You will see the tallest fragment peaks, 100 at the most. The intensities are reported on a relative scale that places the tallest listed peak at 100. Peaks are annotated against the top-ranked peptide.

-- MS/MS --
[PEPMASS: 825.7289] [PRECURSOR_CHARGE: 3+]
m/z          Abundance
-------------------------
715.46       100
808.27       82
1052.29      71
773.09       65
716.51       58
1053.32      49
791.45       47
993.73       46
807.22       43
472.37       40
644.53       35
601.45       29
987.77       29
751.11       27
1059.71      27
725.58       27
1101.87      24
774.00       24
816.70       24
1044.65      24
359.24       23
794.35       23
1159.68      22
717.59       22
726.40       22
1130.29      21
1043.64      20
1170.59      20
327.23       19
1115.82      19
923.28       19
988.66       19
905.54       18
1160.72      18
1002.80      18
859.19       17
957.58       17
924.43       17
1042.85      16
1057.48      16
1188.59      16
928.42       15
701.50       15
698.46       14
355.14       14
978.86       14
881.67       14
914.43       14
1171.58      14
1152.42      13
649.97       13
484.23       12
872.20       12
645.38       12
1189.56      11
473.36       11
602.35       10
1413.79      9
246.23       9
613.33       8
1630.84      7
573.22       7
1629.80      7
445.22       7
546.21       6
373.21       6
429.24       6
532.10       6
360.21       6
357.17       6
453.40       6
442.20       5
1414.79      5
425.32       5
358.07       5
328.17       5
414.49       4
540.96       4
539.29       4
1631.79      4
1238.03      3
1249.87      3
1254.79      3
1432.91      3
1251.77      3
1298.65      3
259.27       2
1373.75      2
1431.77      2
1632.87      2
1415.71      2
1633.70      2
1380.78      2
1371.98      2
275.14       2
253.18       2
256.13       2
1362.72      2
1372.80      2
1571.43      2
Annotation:
246.23  y2
256.13  b3-18
355.14  b4-18
359.24  y3
360.21  y3+i
373.21  b4
472.37  y4
473.36  y4+i
484.23  b5-18
601.45  y5
602.35  y5+i
613.33  b6-18
644.53  y11^2
649.97  b11-18^2
698.46  y6-17
715.46  y6
751.11  b13-18^2
794.35  y13^2
923.28  y15^2
957.58  y8
987.77  y16^2
993.73  b17-18^2
1002.80  b17^2
1044.65  y9
1052.29  y17^2
1057.48  b9-18
1101.87  y18^2
1115.82  b19^2
1130.29  y19^2
1159.68  y10
1160.72  y10+i
1188.59  b10
1189.56  b10+i
1298.65  b11-18
1431.77  b12
1629.80  b14-18
1630.84  b14-18+i
Potential peptides: {"ESGVEEEEE[+57.0215]LKDSEINEILAR": "45%", "ESGVEEE[+57.0215]EELKDSEINEILAR": "15%", "ESGVEEEE[+57.0215]ELKDSEINEILAR": "15%"}

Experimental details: This one is from Saccharomyces cerevisiae. Sample details: material: Snf2-GFP affinity purification; extract: GFP nanobody pull-down, in-gel trypsin digest. Digestion of the proteins employed trypsin. The mass spectrometer was Orbitrap Fusion. MS2 resolution: low (0.5 m/z tolerance).